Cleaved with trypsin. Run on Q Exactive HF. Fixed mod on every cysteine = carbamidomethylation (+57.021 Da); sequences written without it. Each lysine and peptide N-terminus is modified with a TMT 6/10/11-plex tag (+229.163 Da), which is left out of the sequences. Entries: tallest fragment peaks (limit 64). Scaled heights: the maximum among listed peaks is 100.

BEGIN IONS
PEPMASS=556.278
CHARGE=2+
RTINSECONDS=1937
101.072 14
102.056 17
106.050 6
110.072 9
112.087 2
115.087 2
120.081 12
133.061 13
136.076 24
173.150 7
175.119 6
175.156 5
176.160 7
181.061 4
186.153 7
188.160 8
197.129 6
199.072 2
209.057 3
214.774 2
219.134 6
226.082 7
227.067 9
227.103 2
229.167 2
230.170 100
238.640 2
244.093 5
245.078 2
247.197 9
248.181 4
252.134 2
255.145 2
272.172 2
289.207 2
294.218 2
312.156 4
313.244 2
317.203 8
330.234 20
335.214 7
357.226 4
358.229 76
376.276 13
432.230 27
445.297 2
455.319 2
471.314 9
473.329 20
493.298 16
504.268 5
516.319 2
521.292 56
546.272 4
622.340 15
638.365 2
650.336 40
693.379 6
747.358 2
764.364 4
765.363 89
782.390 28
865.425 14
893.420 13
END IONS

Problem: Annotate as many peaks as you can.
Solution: y1+ (106.050) | y2+ (219.134) | b1+ (358.229) | b2+ (521.292) | b3+ (650.336) | b4+ (765.363) | b5+ (893.420) | b2-NH3+ (504.268) | b4-H2O+ (747.358) | a1+ (330.234) | a2+ (493.298) | a3+ (622.340) | a5+ (865.425) | internal-ED-H2O (227.067) | internal-DQ (244.093) | internal-ED (245.078) | immonium Q (101.072) | immonium E (102.056) | immonium Y (136.076) | whole tag (230.170)

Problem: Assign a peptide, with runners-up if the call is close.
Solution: QYEDQLS 98%

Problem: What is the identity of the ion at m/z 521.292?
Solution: The peak at m/z 521.292 belongs to b2+, i.e. the first 2 residues (QY), charge 1+.